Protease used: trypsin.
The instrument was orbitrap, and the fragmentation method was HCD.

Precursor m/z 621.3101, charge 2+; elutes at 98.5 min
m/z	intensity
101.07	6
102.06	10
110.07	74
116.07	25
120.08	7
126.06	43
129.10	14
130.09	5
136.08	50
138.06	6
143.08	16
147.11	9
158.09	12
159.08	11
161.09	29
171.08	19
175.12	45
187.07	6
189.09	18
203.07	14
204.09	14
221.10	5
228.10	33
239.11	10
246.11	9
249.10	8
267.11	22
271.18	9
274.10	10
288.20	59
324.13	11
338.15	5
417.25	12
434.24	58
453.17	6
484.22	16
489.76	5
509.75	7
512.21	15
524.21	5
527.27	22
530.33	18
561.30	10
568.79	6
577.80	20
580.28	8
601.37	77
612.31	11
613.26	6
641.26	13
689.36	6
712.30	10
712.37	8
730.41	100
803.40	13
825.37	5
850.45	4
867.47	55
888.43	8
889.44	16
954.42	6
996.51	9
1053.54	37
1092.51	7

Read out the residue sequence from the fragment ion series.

Since the precursor at m/z 621.3101 has charge 2+, its neutral mass is 1240.606 Da.

y series, C-terminal end first, starting from the mass of water plus a proton (19.018):
y1 175.12: +156.10 = R
y2 288.20: +113.08 = L/I
y3 417.25: +129.05 = E
y4 530.33: +113.08 = L/I
y5 601.37: +71.04 = A
y6 730.41: +129.04 = E
y7 867.47: +137.06 = H
y8 996.51: +129.04 = E
y9 1053.54: +57.03 = G
Last y ion to MH+: 188.07 = a gap that may be G + M, or S + T (this step gives no order)

b series (read from the N-terminus; start 1.007, a proton):
b2 189.09: +188.08 = a gap that may be S + T (this step gives no order)
b3 246.11: +57.02 = G
b5 512.21: +266.10 = a gap that may be E + H (this step gives no order)
b6 641.26: +129.05 = E
b7 712.30: +71.04 = A
b8 825.37: +113.07 = L/I
b9 954.42: +129.05 = E
From the end of the b ladder to the whole peptide (MH+, less water): 269.18 = a gap that may be L/I + R (this step gives no order)

These singly charged ions give only part of the sequence: <gap 188.08>GEHEALELR. Read L as L or I.

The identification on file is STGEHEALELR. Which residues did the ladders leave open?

- ST: calculated 188.080, observed 188.08
Calculated mass 1240.605 Da; observed 1240.606 Da.

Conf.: 0.99
Fragment matches: 102.06: imm. E, 110.07: imm. H, 158.09: y1-NH3, 159.08: int TG, 161.09: a2, 171.08: b2-H2O, 175.12: y1, 187.07: int GE, 189.09: b2, 228.10: b3-H2O, 239.11: int EH-CO, 246.11: b3, 249.10: int EH-H2O, 267.11: int EH, 271.18: y2-NH3, 288.20: y2, 324.13: int GEH, 338.15: int HEA, 417.25: y3, 434.24: y7^2, 453.17: int GEHE, 484.22: a5, 489.76: y8-H2O^2, 512.21: b5, 527.27: y9^2, 530.33: y4, 568.79: y10-H2O^2, 577.80: y10^2, 601.37: y5, 612.31: precursor-H2O^2, 613.26: a6, 641.26: b6, 712.30: b7, 730.41: y6, 825.37: b8, 850.45: y7-NH3, 867.47: y7, 954.42: b9, 996.51: y8, 1053.54: y9